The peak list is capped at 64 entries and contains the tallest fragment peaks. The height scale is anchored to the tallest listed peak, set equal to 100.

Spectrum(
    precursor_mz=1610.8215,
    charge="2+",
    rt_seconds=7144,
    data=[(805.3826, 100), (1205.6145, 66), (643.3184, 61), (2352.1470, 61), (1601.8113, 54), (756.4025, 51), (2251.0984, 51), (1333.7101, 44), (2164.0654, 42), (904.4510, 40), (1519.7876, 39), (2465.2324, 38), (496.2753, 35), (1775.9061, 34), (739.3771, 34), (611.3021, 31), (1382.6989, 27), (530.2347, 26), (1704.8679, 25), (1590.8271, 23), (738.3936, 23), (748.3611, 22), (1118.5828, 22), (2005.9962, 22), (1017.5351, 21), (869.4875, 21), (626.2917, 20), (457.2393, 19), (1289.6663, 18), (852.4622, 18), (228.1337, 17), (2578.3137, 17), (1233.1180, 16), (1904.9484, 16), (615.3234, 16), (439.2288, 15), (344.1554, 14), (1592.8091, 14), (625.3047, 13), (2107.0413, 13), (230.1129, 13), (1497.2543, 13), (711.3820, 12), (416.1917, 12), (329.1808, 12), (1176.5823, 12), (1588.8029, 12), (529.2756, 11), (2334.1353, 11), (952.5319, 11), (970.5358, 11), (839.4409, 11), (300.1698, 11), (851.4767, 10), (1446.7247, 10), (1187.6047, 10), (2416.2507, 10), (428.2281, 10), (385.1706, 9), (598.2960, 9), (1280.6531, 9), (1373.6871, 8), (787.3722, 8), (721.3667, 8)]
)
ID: INTQWLLTSGTTEANAWKSTLVGHDTFTK
Confidence: 0.99
Not ruled out: nothing close
Backbone bonds with an ion: 24 of 28; Source protein: Streptavidin (P22629); Neutral mass: 3219.628 Da; Residues whose order the peaks leave open: I1-N2, T26-K29
Peak identities: y4 496.2753, y5 611.3021, y6 748.3611, y7 805.3826, y8 904.4510, y9 1017.5351, y10 1118.5828, y11 1205.6145, y12 1333.7101, y13 1519.7876, y14 1590.8271, y15 1704.8679, y16 1775.9061, y17 1904.9484, y18 2005.9962, y19 2107.0413, y20 2164.0654, y21 2251.0984, y22 2352.1470, y22^2 1176.5823, y23 2465.2324, y23^2 1233.1180, y24 2578.3137, y24^2 1289.6663, y25^2 1382.6989, y26^2 1446.7247, y27^2 1497.2543, b2 228.1337, b3 329.1808, b4 457.2393, b5 643.3184, b6 756.4025, b7 869.4875, b8 970.5358, b22 2416.2507, y7-H2O 787.3722, y11-H2O 1187.6047, y22-H2O 2334.1353, y24-H2O^2 1280.6531, y25-H2O^2 1373.6871, b4-H2O 439.2288, b5-H2O 625.3047, b5-NH3 626.2917, b6-H2O 738.3936, b6-NH3 739.3771, b7-H2O 851.4767, b7-NH3 852.4622, b8-H2O 952.5319, a5 615.3234, precursor-H2O^2 1601.8113, int. TQ 230.1129, int. WL 300.1698, int. NTQ 344.1554, int. TQW 416.1917, int. QWL 428.2281, int. TQWL 529.2756, int. NTQW 530.2347

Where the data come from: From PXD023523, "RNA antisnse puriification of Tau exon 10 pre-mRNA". The sample was sourced from Homo sapiens. Recorded for this sample: strain: SH-SY5Y; material: cells; genotype: stably expressing Tau minigene; treatment: GAPDH mRNA probe pull-down (control); extract: RNA antisense purification after UV crosslinking. Proteins were digested with trypsin. Note that the data were acquired on Q Exactive HF with HCD fragmentation.